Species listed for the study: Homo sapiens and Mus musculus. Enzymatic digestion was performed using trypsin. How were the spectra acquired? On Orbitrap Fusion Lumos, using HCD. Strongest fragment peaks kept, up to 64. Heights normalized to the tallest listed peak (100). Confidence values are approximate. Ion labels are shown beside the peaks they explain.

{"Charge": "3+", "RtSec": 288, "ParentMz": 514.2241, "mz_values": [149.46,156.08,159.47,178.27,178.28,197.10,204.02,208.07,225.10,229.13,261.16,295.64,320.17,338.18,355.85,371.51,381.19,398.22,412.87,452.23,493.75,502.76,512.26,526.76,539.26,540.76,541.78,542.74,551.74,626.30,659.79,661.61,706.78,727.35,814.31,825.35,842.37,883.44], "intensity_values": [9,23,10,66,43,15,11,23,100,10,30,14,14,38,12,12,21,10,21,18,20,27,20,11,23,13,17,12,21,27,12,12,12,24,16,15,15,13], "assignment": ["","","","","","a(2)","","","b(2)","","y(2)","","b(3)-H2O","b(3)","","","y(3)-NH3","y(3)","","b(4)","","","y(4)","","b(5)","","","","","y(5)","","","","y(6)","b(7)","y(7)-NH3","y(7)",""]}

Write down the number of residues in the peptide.
13 residues.

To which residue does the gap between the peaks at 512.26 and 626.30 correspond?
With a residue mass of 114.04, asparagine (N) matches the gap of 114.04.

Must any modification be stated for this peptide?
Yes, the peptide is modified: carbamidomethylation on C6.

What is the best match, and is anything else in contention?
SHLNSC[+57.0215]DTNNHNK - 99%

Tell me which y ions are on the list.
y2, y3, y4, y5, y6 and y7.

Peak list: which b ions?
b2, b3, b4, b5 and b7.

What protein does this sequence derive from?
Homeodomain-interacting protein kinase 3 (HIPK3, Q9H422, Homo sapiens), residues 551 to 563.